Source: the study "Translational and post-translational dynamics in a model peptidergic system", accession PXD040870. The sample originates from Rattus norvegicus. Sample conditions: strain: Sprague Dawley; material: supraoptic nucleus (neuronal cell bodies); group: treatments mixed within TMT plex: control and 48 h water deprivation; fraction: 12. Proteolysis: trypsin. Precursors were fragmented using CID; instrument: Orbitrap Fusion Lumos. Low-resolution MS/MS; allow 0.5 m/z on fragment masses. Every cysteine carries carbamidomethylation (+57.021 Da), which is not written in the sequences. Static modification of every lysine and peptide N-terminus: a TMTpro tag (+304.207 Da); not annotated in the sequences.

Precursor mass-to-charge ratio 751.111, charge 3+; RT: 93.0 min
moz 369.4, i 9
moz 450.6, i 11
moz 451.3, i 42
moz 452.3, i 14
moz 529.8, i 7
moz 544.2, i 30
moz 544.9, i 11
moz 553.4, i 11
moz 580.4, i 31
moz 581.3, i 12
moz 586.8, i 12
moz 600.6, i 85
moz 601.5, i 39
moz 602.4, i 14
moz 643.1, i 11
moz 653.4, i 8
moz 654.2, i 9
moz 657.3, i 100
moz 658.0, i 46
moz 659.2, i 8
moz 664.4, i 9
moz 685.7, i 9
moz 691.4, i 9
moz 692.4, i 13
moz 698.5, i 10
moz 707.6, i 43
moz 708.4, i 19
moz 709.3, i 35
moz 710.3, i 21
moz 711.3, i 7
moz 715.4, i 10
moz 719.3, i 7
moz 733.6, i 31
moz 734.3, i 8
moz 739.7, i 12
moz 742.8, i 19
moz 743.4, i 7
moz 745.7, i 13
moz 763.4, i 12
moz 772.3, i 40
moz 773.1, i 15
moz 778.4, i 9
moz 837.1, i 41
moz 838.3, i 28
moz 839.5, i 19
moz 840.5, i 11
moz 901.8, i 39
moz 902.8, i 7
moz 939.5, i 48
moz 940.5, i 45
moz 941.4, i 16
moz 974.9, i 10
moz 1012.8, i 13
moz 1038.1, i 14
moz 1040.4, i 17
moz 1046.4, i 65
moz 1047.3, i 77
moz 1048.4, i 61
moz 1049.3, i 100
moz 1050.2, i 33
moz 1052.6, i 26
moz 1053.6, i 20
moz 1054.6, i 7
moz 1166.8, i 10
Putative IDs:
#1 KYWLITEEEK, secure
Calculated monoisotopic mass: 2250.3082 Da
Explained intensity: 37%
Bond coverage: 8 of 9
From protein: F-box only protein 3 (Fbxo3, D4ABP9)
Species: Rattus norvegicus
Order not shown by the fragments: Y2-W3
Ion assignments: 369.4 b1^2, 451.3 y1, 452.3 y1 iso1, 544.2 b3^2, 580.4 y2, 581.3 y2 iso1, 600.6 b4^2, 657.3 b5^2, 692.4 y3-NH3, 698.5 b6-H2O^2, 707.6 b6^2, 709.3 y3, 710.3 y3 iso1, 772.3 b7^2, 939.5 y5, 1052.6 y6, 1053.6 y6 iso1